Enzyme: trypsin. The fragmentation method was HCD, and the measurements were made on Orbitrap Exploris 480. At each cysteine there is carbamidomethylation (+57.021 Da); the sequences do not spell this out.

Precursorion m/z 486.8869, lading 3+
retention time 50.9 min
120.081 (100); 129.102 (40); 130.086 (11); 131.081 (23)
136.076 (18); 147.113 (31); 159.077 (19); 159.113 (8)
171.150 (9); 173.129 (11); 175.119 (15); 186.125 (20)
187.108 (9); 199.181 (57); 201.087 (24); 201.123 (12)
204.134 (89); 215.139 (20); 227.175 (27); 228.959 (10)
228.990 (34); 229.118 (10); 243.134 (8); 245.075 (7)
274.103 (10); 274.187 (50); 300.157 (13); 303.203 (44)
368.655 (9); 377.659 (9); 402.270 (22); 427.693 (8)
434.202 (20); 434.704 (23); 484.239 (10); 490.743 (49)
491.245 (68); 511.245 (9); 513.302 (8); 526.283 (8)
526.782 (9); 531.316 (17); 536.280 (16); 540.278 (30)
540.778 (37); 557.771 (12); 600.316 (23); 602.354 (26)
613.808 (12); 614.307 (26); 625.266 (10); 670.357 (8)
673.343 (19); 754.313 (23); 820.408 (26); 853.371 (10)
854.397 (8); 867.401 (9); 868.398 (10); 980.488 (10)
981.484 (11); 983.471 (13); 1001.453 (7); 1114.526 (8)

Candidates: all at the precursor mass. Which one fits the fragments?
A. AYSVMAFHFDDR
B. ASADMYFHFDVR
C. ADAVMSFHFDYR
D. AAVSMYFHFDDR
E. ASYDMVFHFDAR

Choose B, ASADMYFHFDVR.

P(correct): 0.99
Annotation:
mz,ion
120.081,imm F
274.187,y2
820.408,y6
131.081,a2
673.343,y5
159.077,b2
136.076,imm Y
536.280,y4
175.119,y1
983.471,y7
557.771,y8(2+)
274.103,internal-SAD
1114.526,y8
Looks chimeric with: ILEDTRHDVFLAEVVGK (4+, m/z 486.02): y1 147.113, y2 204.134, b2 227.175, y3 303.203, y4 402.270, y5 531.316, y6 602.354